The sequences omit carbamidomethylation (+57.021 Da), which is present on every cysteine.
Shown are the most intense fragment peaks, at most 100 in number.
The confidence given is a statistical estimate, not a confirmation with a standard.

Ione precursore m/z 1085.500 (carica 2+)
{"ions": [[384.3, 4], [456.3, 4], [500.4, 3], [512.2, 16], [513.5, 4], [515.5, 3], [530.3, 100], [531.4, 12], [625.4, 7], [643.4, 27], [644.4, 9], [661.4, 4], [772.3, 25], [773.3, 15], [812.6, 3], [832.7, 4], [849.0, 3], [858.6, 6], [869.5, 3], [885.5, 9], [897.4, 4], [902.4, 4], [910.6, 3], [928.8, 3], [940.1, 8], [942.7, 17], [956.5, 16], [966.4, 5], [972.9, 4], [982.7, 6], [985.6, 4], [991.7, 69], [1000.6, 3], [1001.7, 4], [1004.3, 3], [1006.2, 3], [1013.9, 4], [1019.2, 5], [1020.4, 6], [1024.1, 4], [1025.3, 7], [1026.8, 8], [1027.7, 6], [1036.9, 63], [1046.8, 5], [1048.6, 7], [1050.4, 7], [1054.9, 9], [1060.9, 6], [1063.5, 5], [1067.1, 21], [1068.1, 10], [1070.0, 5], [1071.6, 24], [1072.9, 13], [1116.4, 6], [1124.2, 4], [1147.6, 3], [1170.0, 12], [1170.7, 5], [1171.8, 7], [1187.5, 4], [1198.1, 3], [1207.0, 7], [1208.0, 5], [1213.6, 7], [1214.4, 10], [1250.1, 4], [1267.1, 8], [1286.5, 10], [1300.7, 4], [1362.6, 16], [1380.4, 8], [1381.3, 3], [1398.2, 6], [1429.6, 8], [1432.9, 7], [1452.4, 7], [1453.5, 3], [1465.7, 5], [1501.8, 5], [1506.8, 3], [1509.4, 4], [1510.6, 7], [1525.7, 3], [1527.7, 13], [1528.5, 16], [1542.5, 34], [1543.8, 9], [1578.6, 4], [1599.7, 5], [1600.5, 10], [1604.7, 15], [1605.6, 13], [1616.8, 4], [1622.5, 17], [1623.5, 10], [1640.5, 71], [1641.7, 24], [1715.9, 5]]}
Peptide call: TSPAVDS(+79.97)FDVDALEIPGTQK [99%]
Chemical formula: C91H145N22O37P; Monoisotopic mass: 2168.9879 Da; Share of listed intensity explained: 46%; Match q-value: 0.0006; Protein match: Potassium transporter 13 (POT13, Q8LPL8); Position in protein: 75-94; Observed mass: 2168.985 Da; Order not shown by the fragments: T1-S2, P3-V5, F8-V10, P16-K20
Ion assignments:
y5	530.3
y6	643.4
y7	772.3
y8	885.5
y9	956.5
y10	1071.6
y13	1432.9
y14	1599.7
y18++	991.7
b5	456.3
b11	1214.4
b14	1527.7
y5-H2O	512.2
y6-H2O	625.4
y14-H3PO4	1501.8
y15-H3PO4	1616.8
y16-H3PO4	1715.9
b9-H3PO4	902.4
b11-H3PO4	1116.4
b12-H3PO4	1187.5
b13-H3PO4	1300.7
b14-H3PO4	1429.6
y18-H3PO4++ or y17++	942.7
precursor-H3PO4++	1036.9
y5 M+1	531.4
y6 M+1	644.4
y7 M+1	773.3

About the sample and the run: The analysed material came from Arabidopsis thaliana. Conditions of this sample: material: guard cell protoplasts; extract: phosphopeptide enrichment (HAMMOC titania). Protease: trypsin. Instrument: LTQ Orbitrap. Low-resolution MS/MS; allow 0.5 m/z on fragment masses.